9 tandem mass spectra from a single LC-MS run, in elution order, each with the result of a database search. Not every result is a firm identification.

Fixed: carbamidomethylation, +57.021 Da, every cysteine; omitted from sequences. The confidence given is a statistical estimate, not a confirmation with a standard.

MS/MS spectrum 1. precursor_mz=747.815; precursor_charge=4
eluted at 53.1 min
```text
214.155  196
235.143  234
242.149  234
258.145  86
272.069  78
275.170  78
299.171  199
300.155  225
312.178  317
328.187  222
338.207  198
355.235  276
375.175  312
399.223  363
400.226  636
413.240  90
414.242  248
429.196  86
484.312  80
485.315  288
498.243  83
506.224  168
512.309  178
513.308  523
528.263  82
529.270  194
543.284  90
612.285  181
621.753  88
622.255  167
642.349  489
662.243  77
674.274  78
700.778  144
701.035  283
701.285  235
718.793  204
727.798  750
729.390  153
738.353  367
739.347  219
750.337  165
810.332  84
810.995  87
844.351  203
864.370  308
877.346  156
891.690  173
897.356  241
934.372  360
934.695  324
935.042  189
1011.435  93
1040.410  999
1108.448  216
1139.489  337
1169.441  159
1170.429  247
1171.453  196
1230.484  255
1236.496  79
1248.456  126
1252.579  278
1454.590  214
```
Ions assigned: 299.171: b3, 312.178: y2, 375.175: y6^2+, 498.243: y4, 506.224: y8^2+, 612.285: y5, 621.753: y10^2+, 718.793: y12-H2O^2+, 727.798: y12^2+, 810.332: y20^3+, 864.370: y7, 897.356: y22^3+, 1011.435: y8, 1171.453: y9, 1454.590: y12
Interpretation: GIQCTDVDECKEVPDACFN[Deamidated]HNGEHR (confidence 0.80); GIQCTDVDECKEVPDACFNHN[Deamidated]GEHR (confidence 0.10)
Positional isomers that this scan does not fully resolve.

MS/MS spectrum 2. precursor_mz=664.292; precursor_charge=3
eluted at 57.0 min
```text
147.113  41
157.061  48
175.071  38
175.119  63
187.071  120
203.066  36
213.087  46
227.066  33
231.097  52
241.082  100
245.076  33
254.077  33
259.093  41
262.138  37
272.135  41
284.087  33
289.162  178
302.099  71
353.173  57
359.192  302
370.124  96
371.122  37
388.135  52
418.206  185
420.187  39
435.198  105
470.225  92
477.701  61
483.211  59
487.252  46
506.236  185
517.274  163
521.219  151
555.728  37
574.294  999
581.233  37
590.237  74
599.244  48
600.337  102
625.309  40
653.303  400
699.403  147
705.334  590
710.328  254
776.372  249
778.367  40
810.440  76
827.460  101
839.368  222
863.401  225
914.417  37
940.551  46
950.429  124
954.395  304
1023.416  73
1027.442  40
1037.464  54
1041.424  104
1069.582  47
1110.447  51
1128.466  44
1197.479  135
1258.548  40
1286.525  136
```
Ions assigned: 157.061: internal-SS-H2O, 175.071: internal-SS, 175.119: y1, 187.071: internal-DA, 203.066: internal-DS, 227.066: internal-ED-H2O, 245.076: internal-ED, 272.135: y2-NH3, 284.087: internal-GED-H2O, 289.162: y2, 302.099: internal-GED, 353.173: y6^2+, 418.206: y3, 420.187: b7^2+, 435.198: b3, 477.701: b8^2+, 506.236: b4, 517.274: y4, 521.219: b9^2+, 555.728: b10-H2O^2+, 574.294: y5, 599.244: b11-H2O^2+, 625.309: a5, 653.303: b5, 705.334: y6, 710.328: b6, 776.372: y7, 839.368: b7, 863.401: y8, 950.429: y9, 954.395: b8, 1023.416: b9-H2O, 1037.464: y10, 1041.424: b9, 1110.447: b10-H2O, 1128.466: b10, 1197.479: b11-H2O, 1286.525: b12
Interpretation: RYDAFGEDSSSAMGVENR (confidence 0.99)
Bond coverage: 15 of 17
Probably mixed in: EEELQVIQPDK/2 at m/z 664.34, with 147.113: y1, 259.093: b2, 262.138: y2, 359.192: y3, 388.135: b3, 487.252: y4, 600.337: y5, 699.403: y6, 827.460: y7, 940.551: y8, 1069.582: y9

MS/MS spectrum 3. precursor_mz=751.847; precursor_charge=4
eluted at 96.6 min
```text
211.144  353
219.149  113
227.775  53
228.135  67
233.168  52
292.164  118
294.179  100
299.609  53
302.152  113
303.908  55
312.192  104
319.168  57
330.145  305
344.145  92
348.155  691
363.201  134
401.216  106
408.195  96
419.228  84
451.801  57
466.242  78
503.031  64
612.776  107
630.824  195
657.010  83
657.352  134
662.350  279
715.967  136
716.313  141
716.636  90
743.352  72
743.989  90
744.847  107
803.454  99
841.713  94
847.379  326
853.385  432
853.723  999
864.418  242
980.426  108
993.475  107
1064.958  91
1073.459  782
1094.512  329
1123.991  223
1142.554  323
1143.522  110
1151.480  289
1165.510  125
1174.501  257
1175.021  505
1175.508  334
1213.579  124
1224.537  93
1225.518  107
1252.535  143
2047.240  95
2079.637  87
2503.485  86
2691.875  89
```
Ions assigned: 211.144: internal-PL, 294.179: internal-PLT-H2O, 312.192: internal-PLT, 330.145: b3-H2O, 348.155: b3, 657.352: b6, 662.350: y6, 715.967: y20^3+, 847.379: y8-NH3, 853.385: y24^3+, 853.723: y24^3+ isotope, 864.418: y8, 1064.958: y20-NH3^2+, 1073.459: y20^2+, 1123.991: y21^2+, 1151.480: y11, 1165.510: y22-H2O^2+, 1174.501: y22^2+, 1252.535: y12
Interpretation: EAFVPLTTPSSNHSFHTGN[Deamidated]DSDSGTLER (confidence 0.90)
Bond coverage: 9 of 27

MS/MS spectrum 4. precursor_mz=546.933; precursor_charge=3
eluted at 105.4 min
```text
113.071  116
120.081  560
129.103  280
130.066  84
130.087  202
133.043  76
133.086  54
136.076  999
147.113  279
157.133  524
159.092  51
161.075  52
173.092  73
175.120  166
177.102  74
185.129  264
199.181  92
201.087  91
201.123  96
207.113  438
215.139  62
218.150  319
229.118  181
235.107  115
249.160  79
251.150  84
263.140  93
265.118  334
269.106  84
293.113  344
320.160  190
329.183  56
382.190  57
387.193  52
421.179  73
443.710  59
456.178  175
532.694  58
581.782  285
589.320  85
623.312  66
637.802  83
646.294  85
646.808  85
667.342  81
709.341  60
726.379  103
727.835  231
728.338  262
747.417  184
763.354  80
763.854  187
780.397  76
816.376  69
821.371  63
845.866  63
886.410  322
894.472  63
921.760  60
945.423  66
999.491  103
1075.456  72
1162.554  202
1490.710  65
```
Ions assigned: 129.103: y1-H2O, 130.087: y1-NH3, 133.043: Imm-C(cam), 136.076: Imm-Y, 147.113: y1, 157.133: a2, 173.092: internal-EA-CO, 185.129: b2, 201.087: internal-EA, 201.123: y2-NH3, 207.113: internal-AY-CO, 218.150: y2, 235.107: internal-AY, 251.150: internal-HL, 265.118: internal-YE-CO, 293.113: internal-YE, 329.183: y3-H2O, 443.710: y7^2+, 456.178: internal-YEY, 581.782: y9^2+, 589.320: y5, 637.802: b10-H2O^2+, 646.808: b10^2+, 726.379: y6, 727.835: y11^2+, 728.338: y11^2+ isotope, 763.354: y12^2+, 886.410: y7, 999.491: y8, 1162.554: y9
Interpretation: IAYEYLCHLEEAK (confidence 0.99)
Bond coverage: 10 of 12

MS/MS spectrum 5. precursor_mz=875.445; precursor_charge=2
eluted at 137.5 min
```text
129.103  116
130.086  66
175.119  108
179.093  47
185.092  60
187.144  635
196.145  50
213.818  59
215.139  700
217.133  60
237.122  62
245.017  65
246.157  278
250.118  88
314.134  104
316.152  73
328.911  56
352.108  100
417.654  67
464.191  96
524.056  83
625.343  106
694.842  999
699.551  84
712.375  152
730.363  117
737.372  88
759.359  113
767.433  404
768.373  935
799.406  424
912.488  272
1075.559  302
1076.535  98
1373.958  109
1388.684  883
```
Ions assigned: 175.119: y1, 185.092: internal-PS, 187.144: a2, 215.139: b2, 246.157: y2, 314.134: internal-PSE, 625.343: y5, 694.842: y12^2+, 712.375: y6, 768.373: y13^2+, 799.406: y7, 912.488: y8, 1075.559: y9, 1388.684: y12
Interpretation: TIFPSEYLSSHLEAR (confidence 0.99)
Bond coverage: 9 of 14

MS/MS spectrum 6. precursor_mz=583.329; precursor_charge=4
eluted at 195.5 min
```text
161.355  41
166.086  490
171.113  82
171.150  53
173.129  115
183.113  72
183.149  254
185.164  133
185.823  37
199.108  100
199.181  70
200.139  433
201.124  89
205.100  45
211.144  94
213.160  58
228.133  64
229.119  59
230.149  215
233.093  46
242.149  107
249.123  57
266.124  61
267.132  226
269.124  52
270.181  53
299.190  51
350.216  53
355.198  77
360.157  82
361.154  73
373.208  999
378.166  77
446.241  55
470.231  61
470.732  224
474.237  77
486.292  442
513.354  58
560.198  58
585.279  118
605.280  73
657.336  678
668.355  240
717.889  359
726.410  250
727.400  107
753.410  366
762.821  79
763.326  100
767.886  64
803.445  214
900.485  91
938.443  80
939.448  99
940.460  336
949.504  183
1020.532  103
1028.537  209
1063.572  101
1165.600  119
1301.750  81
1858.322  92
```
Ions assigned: 230.149: b2, 242.149: internal-AVA, 270.181: internal-VAV, 355.198: y3-H2O, 373.208: y3, 486.292: y4, 668.355: y11^2+, 717.889: y12^2+, 726.410: b7, 753.410: y13^2+, 900.485: y7, 1028.537: y8, 1165.600: y9
Interpretation: TKPLGTQVAVAVHQWLDIPEK (confidence 0.99)
Bond coverage: 10 of 20

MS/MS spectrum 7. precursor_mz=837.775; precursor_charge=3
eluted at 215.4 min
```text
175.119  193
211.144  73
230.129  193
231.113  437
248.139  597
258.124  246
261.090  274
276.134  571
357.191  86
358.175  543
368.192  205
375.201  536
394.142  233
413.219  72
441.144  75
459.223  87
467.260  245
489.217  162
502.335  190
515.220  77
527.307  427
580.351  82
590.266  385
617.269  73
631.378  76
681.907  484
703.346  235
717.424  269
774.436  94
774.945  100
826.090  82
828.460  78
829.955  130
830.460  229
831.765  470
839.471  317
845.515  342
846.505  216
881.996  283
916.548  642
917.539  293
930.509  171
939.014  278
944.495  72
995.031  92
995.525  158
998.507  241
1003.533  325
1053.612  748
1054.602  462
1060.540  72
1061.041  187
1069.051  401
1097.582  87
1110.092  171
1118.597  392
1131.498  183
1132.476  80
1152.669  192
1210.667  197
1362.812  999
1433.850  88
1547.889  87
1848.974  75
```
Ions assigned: 175.119: y1, 211.144: internal-PL, 248.139: a2, 258.124: b2-H2O, 261.090: internal-ME, 276.134: b2, 357.191: b3-H2O, 358.175: b3-NH3, 375.201: b3, 489.217: b4-NH3, 502.335: y4, 527.307: y9^2+, 617.269: b5-H2O, 631.378: y5, 681.907: y12^2+, 717.424: y13^2+, 829.955: y15-NH3^2+, 830.460: y15-NH3^2+ isotope, 831.765: prec-H2O^3+, 845.515: y7, 881.996: y16^2+, 916.548: y8, 930.509: y17-NH3^2+, 939.014: y17^2+, 995.031: y18-NH3^2+, 995.525: y18-NH3^2+ isotope, 1003.533: y18^2+, 1053.612: y9, 1060.540: y19-NH3^2+, 1069.051: y19^2+, 1110.092: y20-NH3^2+, 1118.597: y20^2+, 1131.498: b10-H2O, 1132.476: b10-NH3, 1152.669: y10, 1362.812: y12, 1433.850: y13, 1547.889: y14
Interpretation: QFVMENSQNAPLVHATLETLLR (confidence 0.99)
Bond coverage: 15 of 21

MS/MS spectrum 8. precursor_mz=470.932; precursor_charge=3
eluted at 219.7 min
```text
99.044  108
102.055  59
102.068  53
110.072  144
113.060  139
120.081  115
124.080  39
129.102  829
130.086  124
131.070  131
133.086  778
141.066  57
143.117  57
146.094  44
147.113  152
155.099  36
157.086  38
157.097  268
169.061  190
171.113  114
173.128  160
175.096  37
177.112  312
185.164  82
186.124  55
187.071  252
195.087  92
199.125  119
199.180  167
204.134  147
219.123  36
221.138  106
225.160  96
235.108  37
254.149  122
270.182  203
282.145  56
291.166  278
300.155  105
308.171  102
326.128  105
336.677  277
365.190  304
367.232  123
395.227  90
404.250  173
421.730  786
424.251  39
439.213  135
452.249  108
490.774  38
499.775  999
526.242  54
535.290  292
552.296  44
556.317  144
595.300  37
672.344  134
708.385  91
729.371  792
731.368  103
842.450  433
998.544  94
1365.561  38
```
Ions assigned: 102.055: a1, 110.072: Imm-H, 129.102: y1-H2O, 130.086: y1-NH3, 143.117: internal-GL-CO, 147.113: y1, 157.097: internal-GV, 169.061: b2-H2O, 171.113: internal-GL, 186.124: y2-H2O, 187.071: b2, 195.087: internal-GH, 204.134: y2, 270.182: internal-LGV, 282.145: b3-H2O, 291.166: y3, 300.155: b3, 308.171: internal-LGH, 326.128: internal-GHM, 336.677: y6^2+, 365.190: y7^2+, 395.227: b4-H2O, 404.250: y4, 421.730: y8^2+, 439.213: internal-LGHM, 452.249: b5-H2O, 490.774: y10-H2O^2+, 499.775: y10^2+, 535.290: y5, 556.317: y11^2+, 672.344: y6, 729.371: y7, 842.450: y8, 998.544: y10
Interpretation: EGLLGVLGHMLSGK (confidence 0.99)
Bond coverage: 11 of 13

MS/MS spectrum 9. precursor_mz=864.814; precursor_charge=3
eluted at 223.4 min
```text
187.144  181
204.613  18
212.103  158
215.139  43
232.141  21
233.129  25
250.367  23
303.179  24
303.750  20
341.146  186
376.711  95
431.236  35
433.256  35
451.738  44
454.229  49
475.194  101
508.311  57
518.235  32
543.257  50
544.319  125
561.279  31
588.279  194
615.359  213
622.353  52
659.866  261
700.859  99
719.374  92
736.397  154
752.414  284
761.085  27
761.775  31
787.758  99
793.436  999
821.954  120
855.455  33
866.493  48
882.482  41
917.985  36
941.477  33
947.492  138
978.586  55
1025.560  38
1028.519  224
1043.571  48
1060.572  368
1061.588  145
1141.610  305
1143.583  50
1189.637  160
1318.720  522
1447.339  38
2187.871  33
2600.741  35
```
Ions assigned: 187.144: a2, 215.139: b2, 232.141: y2, 303.179: y3, 341.146: internal-PNE, 376.711: y7^2+, 431.236: y4, 433.256: y8^2+, 454.229: internal-IPNE, 508.311: internal-PPSIL, 544.319: y5, 615.359: y6, 622.353: internal-PPSILN, 659.866: y12^2+, 752.414: y7, 761.085: y21^3+, 793.436: y22^3+, 821.954: y15^2+, 978.586: y9, 1189.637: y22^2+, 1318.720: y12
Interpretation: TIPPSILNNPNIPNEIIHALQAGR (confidence 0.90)
Bond coverage: 12 of 23

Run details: Sample source (organism): Homo sapiens. Nuclear extracts incubated with immobilised DNA baits; on-bead digestion, direct dimethyl labeling (forward/reverse swap) or label-free; nuclear proteomes by FASP with SAX fractionation and UPS2 spike-in; Q Exactive LC-MS/MS. Sample conditions: material: peripheral blood mononuclear cell nuclear extract; treatment: none (nuclear proteome); extract: nuclear extract, FASP digest; method: label-free, SAX fractionation; fraction: SAX pH 4. The technique used to fragment the peptides was HCD.